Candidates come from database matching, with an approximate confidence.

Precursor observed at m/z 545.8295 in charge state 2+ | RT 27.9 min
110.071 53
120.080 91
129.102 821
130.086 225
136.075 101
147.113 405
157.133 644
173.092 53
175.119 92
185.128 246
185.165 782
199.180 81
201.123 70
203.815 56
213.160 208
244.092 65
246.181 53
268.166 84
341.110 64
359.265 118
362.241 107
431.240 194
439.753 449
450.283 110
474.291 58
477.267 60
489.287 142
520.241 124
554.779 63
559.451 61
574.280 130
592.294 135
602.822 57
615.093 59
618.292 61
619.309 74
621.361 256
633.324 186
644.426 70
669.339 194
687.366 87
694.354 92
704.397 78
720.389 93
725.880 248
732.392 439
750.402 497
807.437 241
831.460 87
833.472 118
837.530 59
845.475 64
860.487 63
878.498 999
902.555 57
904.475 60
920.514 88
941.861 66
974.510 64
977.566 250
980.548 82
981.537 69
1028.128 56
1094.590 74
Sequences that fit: {"IVKEFDLVK": "99%"}
Elemental formula: C52H87N11O14
Precursor error: +1.0 ppm
Share of listed intensity explained: 58%
Precursor neutral mass: 1089.644 Da
Matched peaks: 120.080 Imm-F, 129.102 y1-H2O, 130.086 y1-NH3, 147.113 y1, 185.165 a2, 213.160 b2, 246.181 y2, 359.265 y3, 431.240 y7-NH3++, 439.753 y7++, 474.291 y4, 489.287 y8++, 520.241 int KEFD, 621.361 y5, 704.397 a6, 732.392 b6, 750.402 y6, 845.475 b7, 860.487 y7-H2O, 878.498 y7, 977.566 y8
Probably mixed in: ALLDQNFIKDDSKK/3 at m/z 545.63, with 185.128 b2, 362.241 y3, 477.267 y4, 592.294 y5, 720.389 y6, 833.472 y7, 1094.590 y9

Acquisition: Sample organism: Flavobacterium johnsoniae UW101. Recorded for this sample: strain: UW101; extract: SDS-PAGE gel bands, trypsin digest. Digestion enzyme: trypsin. The data come from Orbitrap Fusion Lumos.